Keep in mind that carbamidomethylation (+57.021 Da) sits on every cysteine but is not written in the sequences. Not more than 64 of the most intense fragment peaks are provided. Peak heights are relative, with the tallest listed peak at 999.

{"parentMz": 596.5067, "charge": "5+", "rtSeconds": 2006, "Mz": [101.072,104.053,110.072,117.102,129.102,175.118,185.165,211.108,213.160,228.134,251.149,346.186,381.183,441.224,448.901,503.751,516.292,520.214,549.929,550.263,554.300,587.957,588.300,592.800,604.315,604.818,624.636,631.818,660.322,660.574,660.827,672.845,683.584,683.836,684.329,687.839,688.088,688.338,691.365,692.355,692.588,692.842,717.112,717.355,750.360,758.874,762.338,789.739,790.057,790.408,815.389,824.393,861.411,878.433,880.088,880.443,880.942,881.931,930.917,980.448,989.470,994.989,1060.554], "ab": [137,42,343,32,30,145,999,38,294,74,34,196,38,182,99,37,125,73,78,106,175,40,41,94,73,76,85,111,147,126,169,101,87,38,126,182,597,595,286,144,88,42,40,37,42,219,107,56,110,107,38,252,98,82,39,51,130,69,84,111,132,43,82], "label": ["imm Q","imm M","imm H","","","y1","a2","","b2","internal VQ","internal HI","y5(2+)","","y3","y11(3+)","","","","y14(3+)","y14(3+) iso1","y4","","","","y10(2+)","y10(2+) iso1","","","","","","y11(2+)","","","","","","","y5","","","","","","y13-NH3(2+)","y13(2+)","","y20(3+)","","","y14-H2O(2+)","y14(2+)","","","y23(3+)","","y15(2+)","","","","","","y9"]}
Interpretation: LVQN[+0.9840]GVHIEVQIMGDHFGNVVHLHER, 75%; or LVQNGVHIEVQ[+0.9840]IMGDHFGNVVHLHER, 20%
These differ only in where the modification sits.
Taxon: Toxoplasma gondii
Measured neutral mass: 2977.497 Da

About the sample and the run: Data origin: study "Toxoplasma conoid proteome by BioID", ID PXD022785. Sample source (organism): Toxoplasma gondii RH. Sample conditions: strain: RH Δku80 TATi; material: tachyzoites; treatment: biotin; dose: 150 µM; time: 24 h; medium: ED1 medium in human foreskin fibroblasts; extract: streptavidin pulldown. Enzyme used for proteolysis: trypsin. Run on Q Exactive.